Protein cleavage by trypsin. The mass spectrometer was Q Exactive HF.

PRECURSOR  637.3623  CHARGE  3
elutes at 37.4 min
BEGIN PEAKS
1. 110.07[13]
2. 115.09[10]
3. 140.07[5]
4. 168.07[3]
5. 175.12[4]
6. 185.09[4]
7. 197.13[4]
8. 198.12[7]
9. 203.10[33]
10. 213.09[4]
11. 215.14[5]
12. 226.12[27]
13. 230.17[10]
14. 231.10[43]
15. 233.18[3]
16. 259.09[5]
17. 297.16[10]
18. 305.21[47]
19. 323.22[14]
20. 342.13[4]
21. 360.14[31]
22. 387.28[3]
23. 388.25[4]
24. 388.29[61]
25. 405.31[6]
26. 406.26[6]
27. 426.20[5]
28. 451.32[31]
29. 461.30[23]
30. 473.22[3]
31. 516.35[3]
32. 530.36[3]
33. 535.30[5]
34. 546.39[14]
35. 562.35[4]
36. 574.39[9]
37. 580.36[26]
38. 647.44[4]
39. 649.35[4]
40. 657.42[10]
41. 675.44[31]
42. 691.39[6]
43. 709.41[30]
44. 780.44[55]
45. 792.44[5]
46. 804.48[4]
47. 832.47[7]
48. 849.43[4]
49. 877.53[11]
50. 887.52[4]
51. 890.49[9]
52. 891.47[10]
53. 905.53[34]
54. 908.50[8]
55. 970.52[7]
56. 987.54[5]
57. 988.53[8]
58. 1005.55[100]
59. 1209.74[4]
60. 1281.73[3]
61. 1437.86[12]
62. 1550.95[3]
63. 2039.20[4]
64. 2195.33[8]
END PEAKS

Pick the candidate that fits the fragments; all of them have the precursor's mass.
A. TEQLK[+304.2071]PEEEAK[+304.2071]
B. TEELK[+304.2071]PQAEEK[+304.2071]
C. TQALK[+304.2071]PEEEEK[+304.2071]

B; TEELK[+304.2071]PQAEEK[+304.2071]. Matching the b and y ions to the spectrum gives 3 for A, 12 for B and 3 for C.

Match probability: 0.99
Fragment annotation: internal-PQ-28 (198.12) | a2 (203.10) | b2-18 (213.09) | internal-PQ (226.12) | b2 (231.10) | internal-EE (259.09) | internal-PQA (297.16) | intact tag (305.21) | b3-18 (342.13) | b3 (360.14) | internal-PQAE (426.20) | y1 (451.32) | b4 (473.22) | internal-K[+304.2071]P (530.36) | internal-LK[+304.2071] (546.39) | y2-18 (562.35) | y2 (580.36) | internal-ELK[+304.2071]-18 (657.42) | internal-ELK[+304.2071] (675.44) | y3-18 (691.39) | y3 (709.41) | y4 (780.44) | internal-EELK[+304.2071] (804.48) | a5 (877.53) | b5-18 (887.52) | y5-18 (890.49) | y5-17 (891.47) | b5 (905.53) | y5 (908.50) | y6-18 (987.54) | y6-17 (988.53) | y6 (1005.55) | y7 (1437.86) | y8 (1550.95)